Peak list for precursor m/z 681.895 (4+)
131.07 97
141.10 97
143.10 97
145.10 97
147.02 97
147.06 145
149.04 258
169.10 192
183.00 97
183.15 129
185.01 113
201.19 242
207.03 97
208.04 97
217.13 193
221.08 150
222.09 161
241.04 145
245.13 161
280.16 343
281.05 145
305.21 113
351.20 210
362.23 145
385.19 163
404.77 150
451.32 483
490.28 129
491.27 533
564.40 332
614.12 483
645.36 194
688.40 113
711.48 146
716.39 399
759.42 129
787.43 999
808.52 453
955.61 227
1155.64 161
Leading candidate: (itraq8)-GEPGAAPLSAPAFSLVFPFLK(itraq8), near certain
Modified residues: an iTRAQ 8-plex tag on the N-terminus and an iTRAQ 8-plex tag on K21 | Calculated mass: 2723.5512 Da | Cleavages seen: 11 of 20 | Source protein: Stalled ribosome sensor GCN1 (GCN1, Q92616) | Protein's organism: Homo sapiens
Peak labels: y1+ +K(itraq8) at 451.32; y2+ +L at 564.40; y3+ +F at 711.48; y4+ +P at 808.52; y4++ at 404.77; y5+ +F at 955.61; b1+ +(itraq8)-G at 362.23; b2+ +E at 491.27; b4+ +PG at 645.36; b5+ +A at 716.39; b6+ +A at 787.43; b10+ at 1155.64; internal AP-CO at 141.10; internal AP at 169.10; internal FP-CO at 217.13; internal FP at 245.13; whole tag at 305.21

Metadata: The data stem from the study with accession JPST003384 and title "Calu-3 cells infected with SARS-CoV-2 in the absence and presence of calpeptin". Sample: Homo sapiens. Conditions of this sample: strain: Calu-3; material: cells. Protein digestion was performed with trypsin. Data acquired on TripleTOF 5600.